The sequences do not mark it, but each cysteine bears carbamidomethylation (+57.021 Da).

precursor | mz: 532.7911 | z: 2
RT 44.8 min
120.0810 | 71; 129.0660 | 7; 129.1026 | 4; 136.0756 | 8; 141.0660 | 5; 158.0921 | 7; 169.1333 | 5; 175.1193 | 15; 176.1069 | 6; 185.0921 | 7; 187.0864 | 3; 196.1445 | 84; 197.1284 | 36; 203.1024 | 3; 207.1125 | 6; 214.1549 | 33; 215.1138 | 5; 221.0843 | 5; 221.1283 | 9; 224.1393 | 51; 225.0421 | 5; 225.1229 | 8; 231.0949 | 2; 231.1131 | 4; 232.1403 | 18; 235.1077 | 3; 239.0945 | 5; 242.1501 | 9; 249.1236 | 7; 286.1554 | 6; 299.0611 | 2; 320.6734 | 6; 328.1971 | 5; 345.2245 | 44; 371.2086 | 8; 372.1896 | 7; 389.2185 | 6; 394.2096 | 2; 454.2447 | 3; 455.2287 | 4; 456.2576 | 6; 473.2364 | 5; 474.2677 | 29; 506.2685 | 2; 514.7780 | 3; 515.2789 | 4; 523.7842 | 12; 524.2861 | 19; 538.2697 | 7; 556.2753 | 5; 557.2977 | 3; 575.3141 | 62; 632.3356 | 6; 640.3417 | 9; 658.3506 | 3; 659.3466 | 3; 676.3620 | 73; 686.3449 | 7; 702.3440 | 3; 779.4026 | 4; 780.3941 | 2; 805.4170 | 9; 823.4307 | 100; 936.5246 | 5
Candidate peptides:
1. QLFTTELGR, almost certain
Modifications: none | Calculated mass: 1063.5662 Da | Mass error: +1.3 ppm
Labelled peaks:
- 175.1193: y1
- 232.1403: y2
- 345.2245: y3
- 474.2677: y4
- 575.3141: y5
- 676.3620: y6
- 823.4307: y7
- 242.1501: b2
- 389.2185: b3
- 158.0921: y1-NH3
- 215.1138: y2-NH3
- 328.1971: y3-NH3
- 456.2576: y4-H2O
- 658.3506: y6-H2O
- 805.4170: y7-H2O
- 224.1393: b2-H2O
- 225.1229: b2-NH3
- 371.2086: b3-H2O
- 372.1896: b3-NH3
- 473.2364: b4-NH3
- 702.3440: b6-H2O
- 214.1549: a2
- 523.7842: precursor-H2O^2
- 185.0921: internal-TT-H2O
- 203.1024: internal-TT
- 221.1283: internal-FT-CO
- 231.1131: internal-FT-H2O
- 249.1236: internal-FT
- 120.0810: imm. F

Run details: The sample was sourced from Homo sapiens. Precursor fragmentation: HCD.